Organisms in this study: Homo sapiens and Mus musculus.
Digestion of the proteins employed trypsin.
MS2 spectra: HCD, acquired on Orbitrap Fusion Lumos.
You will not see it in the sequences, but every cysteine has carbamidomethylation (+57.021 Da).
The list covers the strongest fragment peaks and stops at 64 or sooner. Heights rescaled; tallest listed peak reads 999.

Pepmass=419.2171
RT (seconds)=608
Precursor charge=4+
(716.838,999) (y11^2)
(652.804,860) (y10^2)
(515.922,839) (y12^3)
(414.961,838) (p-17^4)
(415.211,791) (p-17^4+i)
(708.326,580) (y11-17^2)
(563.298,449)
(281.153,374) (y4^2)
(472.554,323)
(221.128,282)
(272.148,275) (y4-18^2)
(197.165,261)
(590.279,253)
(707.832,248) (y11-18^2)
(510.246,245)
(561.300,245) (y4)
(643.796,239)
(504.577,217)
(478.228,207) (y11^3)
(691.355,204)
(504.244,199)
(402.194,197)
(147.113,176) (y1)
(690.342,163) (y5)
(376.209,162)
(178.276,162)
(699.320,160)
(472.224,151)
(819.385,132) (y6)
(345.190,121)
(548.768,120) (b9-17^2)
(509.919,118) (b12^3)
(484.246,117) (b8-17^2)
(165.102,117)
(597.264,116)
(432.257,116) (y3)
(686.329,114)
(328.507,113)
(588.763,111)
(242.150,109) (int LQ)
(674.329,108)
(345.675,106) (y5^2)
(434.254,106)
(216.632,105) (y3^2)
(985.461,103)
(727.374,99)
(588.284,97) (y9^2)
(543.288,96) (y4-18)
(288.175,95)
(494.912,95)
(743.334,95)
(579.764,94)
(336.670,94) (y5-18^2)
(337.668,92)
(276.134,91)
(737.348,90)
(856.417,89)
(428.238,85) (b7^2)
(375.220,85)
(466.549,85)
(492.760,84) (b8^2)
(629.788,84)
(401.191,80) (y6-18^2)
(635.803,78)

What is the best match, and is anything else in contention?
KLQERAEEEEREK
Reliability: 0.99

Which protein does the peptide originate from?
Nuclear speckle splicing regulatory protein 1 (NSRP1, Q9H0G5, Homo sapiens), residues 151 to 163.

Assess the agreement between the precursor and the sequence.
theoretical_mz=419.2168; error=+0.8 ppm.